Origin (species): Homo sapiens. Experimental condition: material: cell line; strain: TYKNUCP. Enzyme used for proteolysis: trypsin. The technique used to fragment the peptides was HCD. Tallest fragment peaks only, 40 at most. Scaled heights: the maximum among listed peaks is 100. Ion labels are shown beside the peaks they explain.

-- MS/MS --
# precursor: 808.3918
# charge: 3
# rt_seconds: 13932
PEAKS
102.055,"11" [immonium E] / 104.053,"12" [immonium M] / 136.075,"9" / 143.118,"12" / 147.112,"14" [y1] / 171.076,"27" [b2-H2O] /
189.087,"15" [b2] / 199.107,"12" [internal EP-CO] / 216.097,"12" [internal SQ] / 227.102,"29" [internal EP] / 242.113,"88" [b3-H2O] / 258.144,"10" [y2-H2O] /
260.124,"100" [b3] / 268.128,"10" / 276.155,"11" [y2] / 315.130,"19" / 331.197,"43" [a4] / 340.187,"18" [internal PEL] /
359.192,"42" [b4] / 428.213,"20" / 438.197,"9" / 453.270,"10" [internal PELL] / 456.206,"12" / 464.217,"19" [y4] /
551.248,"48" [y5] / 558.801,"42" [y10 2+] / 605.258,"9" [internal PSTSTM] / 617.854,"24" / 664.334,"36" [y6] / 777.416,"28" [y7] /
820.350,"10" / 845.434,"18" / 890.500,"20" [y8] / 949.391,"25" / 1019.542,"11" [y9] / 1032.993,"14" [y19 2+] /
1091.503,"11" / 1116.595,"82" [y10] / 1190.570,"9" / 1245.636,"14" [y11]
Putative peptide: TSAVPSTSTMSQEPELLISGMEK
Estimated confidence: 0.99
PTMs: none
Molecular formula: C101H171N25O39S2
Precursor mass error: -3.0 ppm
Share of listed intensity explained: 81%
Bond coverage: 13 of 22
Measured neutral mass: 2422.154 Da
Order taken from the database: T1-S2, P5-Q12, G20-M21